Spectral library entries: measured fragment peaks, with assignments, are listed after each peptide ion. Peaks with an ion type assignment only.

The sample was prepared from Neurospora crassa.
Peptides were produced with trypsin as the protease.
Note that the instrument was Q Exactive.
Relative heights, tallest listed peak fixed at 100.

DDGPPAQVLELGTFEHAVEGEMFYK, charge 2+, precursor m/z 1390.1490
110.072 24 immonium H
129.103 30 y1-H2O
136.076 25 immonium Y
147.113 46 y1
266.151 42 int PPA
270.108 24 int DGP
288.082 45 b3
297.156 40 int PAQ
310.175 54 y2
323.172 29 int GPPA
385.137 56 b4
394.209 100 int PPAQ
457.244 34 y3
535.214 34 b6-H2O
553.223 47 b6
588.292 29 y4
663.270 26 b7-H2O
681.286 42 b7
774.349 41 y6
780.346 26 b8
903.386 24 y7
1073.490 25 y9
Probability: 0.99

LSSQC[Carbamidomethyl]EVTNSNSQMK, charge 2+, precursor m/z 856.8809
101.071 22 immonium Q
129.102 57 y1-H2O
130.086 12 y1-NH3
147.113 15 y1
183.112 12 b2-H2O
198.087 18 int SQ-H2O
201.124 21 b2
216.098 47 int SQ
270.146 15 b3-H2O
272.071 15 int C[Carbamidomethyl]E-H2O
278.152 18 y2
290.081 19 int C[Carbamidomethyl]E
493.245 18 y4
694.326 77 y6
808.353 43 y7
909.406 100 y8
1008.479 20 y9
1137.514 13 y10
1290.551 16 b12-NH3
Probability: 0.99